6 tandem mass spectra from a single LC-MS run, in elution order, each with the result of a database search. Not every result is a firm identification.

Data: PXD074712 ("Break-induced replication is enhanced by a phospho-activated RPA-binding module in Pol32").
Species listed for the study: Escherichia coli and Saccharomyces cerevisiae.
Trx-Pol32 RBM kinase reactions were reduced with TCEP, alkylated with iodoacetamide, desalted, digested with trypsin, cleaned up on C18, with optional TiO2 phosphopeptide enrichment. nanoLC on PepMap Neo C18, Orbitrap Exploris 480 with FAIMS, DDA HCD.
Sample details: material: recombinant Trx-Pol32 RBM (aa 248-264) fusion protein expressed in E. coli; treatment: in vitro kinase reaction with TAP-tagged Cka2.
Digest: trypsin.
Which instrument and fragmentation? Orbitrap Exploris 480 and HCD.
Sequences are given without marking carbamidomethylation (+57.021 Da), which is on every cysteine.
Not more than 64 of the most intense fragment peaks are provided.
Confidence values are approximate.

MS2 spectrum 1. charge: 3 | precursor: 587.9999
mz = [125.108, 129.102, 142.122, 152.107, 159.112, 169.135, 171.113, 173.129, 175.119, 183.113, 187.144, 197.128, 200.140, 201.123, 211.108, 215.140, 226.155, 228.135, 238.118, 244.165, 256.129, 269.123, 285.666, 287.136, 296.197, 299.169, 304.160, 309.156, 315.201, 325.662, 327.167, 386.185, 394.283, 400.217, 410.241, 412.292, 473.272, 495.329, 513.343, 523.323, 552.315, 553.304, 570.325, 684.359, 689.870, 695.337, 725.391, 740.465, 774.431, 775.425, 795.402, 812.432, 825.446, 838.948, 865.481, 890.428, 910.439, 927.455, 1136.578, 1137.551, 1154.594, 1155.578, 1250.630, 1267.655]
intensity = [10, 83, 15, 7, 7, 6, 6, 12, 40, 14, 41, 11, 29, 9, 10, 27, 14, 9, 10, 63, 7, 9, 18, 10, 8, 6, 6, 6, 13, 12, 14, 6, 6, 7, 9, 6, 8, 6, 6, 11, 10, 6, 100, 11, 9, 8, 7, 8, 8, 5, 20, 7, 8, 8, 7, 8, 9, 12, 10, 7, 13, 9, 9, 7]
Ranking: no confident match
Measured neutral mass: 1760.978 Da

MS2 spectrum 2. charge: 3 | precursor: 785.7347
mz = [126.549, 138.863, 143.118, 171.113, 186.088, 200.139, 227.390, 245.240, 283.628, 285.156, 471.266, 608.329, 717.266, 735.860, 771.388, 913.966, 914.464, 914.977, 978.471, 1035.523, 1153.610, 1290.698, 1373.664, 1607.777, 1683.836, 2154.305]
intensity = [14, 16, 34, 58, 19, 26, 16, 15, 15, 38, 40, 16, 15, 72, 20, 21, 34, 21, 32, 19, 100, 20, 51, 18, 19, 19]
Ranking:
- VANLEFNQFHPTALYHPQAR selected as M+2: probable
Bonds covered: 8 of 19
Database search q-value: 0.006
Measured neutral mass: 2354.182 Da (M+2 peak)
Ion assignments:
- a2, 143.118
- b2, 171.113
- internal-AN, 186.088
- b3, 285.156
- y4, 471.266
- y5, 608.329
- y6, 771.388
- y15++, 913.966
- y15++ isotope, 914.464
- y16++, 978.471
- y10, 1153.610

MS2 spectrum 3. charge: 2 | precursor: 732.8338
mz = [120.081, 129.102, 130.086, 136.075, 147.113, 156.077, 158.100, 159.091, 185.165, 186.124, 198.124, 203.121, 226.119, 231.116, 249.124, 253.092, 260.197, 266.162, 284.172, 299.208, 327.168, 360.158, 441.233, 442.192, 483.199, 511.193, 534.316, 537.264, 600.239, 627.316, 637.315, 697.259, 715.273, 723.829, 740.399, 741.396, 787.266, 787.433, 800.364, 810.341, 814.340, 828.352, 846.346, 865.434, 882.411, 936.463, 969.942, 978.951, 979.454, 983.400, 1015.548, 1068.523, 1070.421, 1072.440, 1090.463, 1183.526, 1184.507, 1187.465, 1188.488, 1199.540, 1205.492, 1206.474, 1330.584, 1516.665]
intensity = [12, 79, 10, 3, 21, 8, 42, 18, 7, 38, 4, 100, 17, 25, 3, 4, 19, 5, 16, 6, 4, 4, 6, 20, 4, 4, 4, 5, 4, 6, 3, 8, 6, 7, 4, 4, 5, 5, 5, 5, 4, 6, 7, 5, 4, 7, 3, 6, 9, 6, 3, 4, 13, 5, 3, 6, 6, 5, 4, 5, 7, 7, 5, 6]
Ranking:
- EFDHADIFDDLK: secure
Bonds covered: 8 of 11
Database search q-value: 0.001
Measured neutral mass: 1463.653 Da
Ion assignments:
- imm. F, 120.081
- y1-H2O, 129.102
- y1-NH3, 130.086
- y1, 147.113
- a2, 249.124
- y2, 260.197
- b4-H2O, 511.193
- y9++, 537.264
- b5, 600.239
- y5, 637.315
- b6-H2O, 697.259
- b6, 715.273
- parent-H2O++, 723.829
- b7-H2O, 810.341
- b7, 828.352
- y7, 865.434
- y8, 936.463
- b9-H2O, 1072.440
- b9, 1090.463
- b10-H2O, 1187.465
- b10, 1205.492

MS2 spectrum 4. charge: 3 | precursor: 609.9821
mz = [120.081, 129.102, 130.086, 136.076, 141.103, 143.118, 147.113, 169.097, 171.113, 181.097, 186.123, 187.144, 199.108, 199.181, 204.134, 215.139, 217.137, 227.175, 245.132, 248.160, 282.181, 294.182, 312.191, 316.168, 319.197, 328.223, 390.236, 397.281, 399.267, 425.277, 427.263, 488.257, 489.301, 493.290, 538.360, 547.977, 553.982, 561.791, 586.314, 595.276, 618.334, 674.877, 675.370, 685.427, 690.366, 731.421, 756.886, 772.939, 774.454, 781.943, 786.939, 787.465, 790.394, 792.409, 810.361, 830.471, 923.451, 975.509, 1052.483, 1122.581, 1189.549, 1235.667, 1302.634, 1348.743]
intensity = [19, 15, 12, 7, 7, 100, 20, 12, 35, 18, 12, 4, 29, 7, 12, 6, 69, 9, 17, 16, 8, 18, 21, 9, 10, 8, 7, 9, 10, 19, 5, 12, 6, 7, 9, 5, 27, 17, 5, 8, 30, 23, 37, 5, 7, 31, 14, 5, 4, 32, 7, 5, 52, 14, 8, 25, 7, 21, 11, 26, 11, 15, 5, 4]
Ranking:
- MIAPILHEIADEYQGK: favoured
Measured neutral mass: 1826.924 Da
Ion assignments:
- y1-H2O, 129.102
- y1-NH3, 130.086
- imm. Y, 136.076
- y1, 147.113
- y2-H2O, 186.123
- y2, 204.134
- a2, 217.137
- b2, 245.132
- internal-IAP, 282.181
- b3, 316.168
- y10++, 595.276
- y13++, 756.886
- y14++, 792.409
- y7, 810.361
- y8, 923.451
- y9, 1052.483
- y10, 1189.549
- y11, 1302.634

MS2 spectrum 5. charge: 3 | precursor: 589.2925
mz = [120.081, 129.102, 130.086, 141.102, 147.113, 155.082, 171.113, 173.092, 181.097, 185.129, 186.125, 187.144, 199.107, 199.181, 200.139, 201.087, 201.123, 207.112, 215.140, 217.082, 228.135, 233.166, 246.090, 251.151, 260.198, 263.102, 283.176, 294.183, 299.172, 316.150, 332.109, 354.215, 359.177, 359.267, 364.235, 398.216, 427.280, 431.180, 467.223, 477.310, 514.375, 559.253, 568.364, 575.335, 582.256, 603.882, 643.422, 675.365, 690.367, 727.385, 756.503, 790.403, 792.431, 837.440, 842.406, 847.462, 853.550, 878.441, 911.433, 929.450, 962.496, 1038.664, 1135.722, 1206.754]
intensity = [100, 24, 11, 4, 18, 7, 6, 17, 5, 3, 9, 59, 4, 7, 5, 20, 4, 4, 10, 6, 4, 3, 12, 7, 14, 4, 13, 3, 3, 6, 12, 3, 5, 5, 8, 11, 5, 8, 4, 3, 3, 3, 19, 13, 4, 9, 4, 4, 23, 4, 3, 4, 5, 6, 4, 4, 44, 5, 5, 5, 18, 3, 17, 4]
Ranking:
- IIHFTDDSFDTDVLK: favoured
Measured neutral mass: 1764.856 Da
Ion assignments:
- imm. F, 120.081
- y1-H2O, 129.102
- y1-NH3, 130.086
- y1, 147.113
- a2, 199.181
- y2, 260.198
- internal-TDV, 316.150
- internal-TDD, 332.109
- y3, 359.267
- b3, 364.235
- internal-DTDV, 431.180
- y5, 575.335
- y6, 690.367
- b6, 727.385
- y7, 837.440
- b7, 842.406
- b8-H2O, 911.433
- b8, 929.450

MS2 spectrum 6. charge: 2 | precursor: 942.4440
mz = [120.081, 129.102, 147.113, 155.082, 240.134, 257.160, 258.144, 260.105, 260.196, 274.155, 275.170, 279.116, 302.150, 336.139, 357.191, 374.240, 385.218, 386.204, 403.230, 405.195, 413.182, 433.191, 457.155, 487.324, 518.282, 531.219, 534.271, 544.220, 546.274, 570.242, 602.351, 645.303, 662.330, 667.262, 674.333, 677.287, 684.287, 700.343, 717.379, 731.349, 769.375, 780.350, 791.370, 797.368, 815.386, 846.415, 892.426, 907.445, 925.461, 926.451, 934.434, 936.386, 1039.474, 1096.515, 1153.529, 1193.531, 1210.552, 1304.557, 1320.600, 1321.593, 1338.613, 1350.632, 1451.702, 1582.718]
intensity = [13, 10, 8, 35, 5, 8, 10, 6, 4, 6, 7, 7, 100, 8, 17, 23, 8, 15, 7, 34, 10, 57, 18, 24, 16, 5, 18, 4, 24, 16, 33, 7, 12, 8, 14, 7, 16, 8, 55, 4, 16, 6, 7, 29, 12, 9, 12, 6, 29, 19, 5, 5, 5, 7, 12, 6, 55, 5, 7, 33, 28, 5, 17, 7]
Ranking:
- PGFMIQGGGFTEQMQQK: secure
Bonds covered: 14 of 16
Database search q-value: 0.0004
Measured neutral mass: 1882.873 Da
Ion assignments:
- imm. F, 120.081
- y1-H2O, 129.102
- y1, 147.113
- b2, 155.082
- y2-H2O, 257.160
- y2-NH3, 258.144
- internal-QM, 260.105
- a3, 274.155
- y2, 275.170
- internal-FM, 279.116
- b3, 302.150
- internal-GFM, 336.139
- y3-H2O, 385.218
- y3-NH3, 386.204
- y3, 403.230
- a4, 405.195
- b4, 433.191
- a5, 518.282
- y4, 534.271
- b5, 546.274
- y5-NH3, 645.303
- y5, 662.330
- b6, 674.333
- b7, 731.349
- y6, 791.370
- y7, 892.426
- y9, 1096.515
- y10, 1153.529
- y11-NH3, 1193.531
- y11, 1210.552
- y12-H2O, 1320.600
- y12-NH3, 1321.593
- y12, 1338.613
- y13, 1451.702
- y14, 1582.718